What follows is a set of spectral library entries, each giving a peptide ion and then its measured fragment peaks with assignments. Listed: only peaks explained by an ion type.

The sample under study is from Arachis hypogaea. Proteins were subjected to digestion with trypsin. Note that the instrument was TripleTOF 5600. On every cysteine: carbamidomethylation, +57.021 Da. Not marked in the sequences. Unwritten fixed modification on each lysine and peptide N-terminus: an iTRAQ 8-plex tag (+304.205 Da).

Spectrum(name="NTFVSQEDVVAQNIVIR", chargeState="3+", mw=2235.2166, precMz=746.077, mz_array=[175.119, 305.210, 314.144, 387.266, 460.167, 492.299, 500.360, 502.290, 520.294, 597.364, 614.390, 639.366, 667.377, 738.445, 742.460, 766.450, 776.423, 813.492, 835.466, 836.432, 912.552, 963.511, 1011.625, 1126.661, 1225.611, 1324.656, 1366.721], intensity_array=[498, 267, 153, 298, 400, 221, 132, 556, 630, 115, 485, 499, 601, 181, 558, 514, 264, 999, 284, 116, 822, 198, 131, 333, 264, 137, 241], annotation=["y1", "whole tag", "internal AQN", "y3", "internal SQED", "a2", "y4", "b2-H2O", "b2", "y5-NH3", "y5", "a3", "b3", "a4", "y6", "b4", "y14-H2O²⁺", "y7", "b5-H2O", "b5-NH3", "y8", "b6-H2O", "y9", "y10", "b8", "b9", "y12-NH3"])
Certainty: near certain

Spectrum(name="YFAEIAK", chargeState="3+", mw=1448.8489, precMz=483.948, mz_array=[102.056, 136.074, 201.086, 305.211, 440.276, 451.314, 468.272, 522.349, 587.359, 615.338, 635.446, 658.386, 686.381, 746.469, 764.478, 815.414, 928.505], intensity_array=[60, 109, 68, 64, 240, 575, 999, 440, 118, 605, 87, 53, 317, 22, 19, 403, 27], annotation=["immonium E", "immonium Y", "internal AE", "whole tag", "a1", "y1", "b1", "y2", "a2", "b2", "y3", "a3", "b3", "y4-H2O", "y4", "b4", "b5"])
Certainty: near certain

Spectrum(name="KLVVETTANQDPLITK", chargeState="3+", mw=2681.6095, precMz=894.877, mz_array=[305.214, 358.137, 451.315, 475.327, 552.372, 589.390, 665.445, 681.438, 716.959, 717.449, 737.518, 778.535, 782.993, 822.589, 850.599, 857.578, 875.578, 904.505, 921.662, 949.663, 990.626, 1048.733, 1177.764, 1260.825, 1379.873, 1450.919], intensity_array=[344, 164, 612, 497, 826, 301, 434, 215, 132, 122, 342, 242, 106, 147, 188, 105, 999, 253, 115, 352, 171, 442, 98, 252, 133, 186], annotation=["whole tag", "internal NQD", "y1", "b3²⁺", "y2", "b5²⁺", "y3", "b7-H2O²⁺", "b8-H2O²⁺", "b8-NH3²⁺", "b1", "y4", "b9²⁺", "a2", "b2", "y5-H2O", "y5", "b11²⁺", "a3", "b3", "y6", "b4", "b5", "b6-H2O", "b7", "b8"])
Certainty: near certain

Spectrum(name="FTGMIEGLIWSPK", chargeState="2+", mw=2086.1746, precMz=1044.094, mz_array=[305.214, 451.325, 452.276, 548.378, 553.328, 741.379, 821.471, 854.473, 983.508, 1035.573, 1040.543, 1104.655, 1153.632, 1266.691, 2087.162], intensity_array=[43, 40, 87, 173, 30, 55, 59, 108, 94, 32, 39, 23, 47, 71, 999], annotation=["whole tag", "y1", "b1", "y2", "b2", "b4", "y4", "b5", "b6", "precursor-NH3²⁺", "b7", "y7", "b8", "b9", "precursor"])
Certainty: near certain

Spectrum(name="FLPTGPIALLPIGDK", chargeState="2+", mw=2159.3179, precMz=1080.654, mz_array=[424.287, 451.327, 452.286, 537.371, 565.359, 763.455, 833.513, 946.577, 1030.626, 1101.674, 1327.811, 1340.857], intensity_array=[183, 652, 999, 129, 776, 282, 206, 166, 257, 154, 320, 187], annotation=["a1", "y1", "b1", "a2", "b2", "b4", "y5", "y6", "b7", "b8", "b10", "y10"])
Certainty: near certain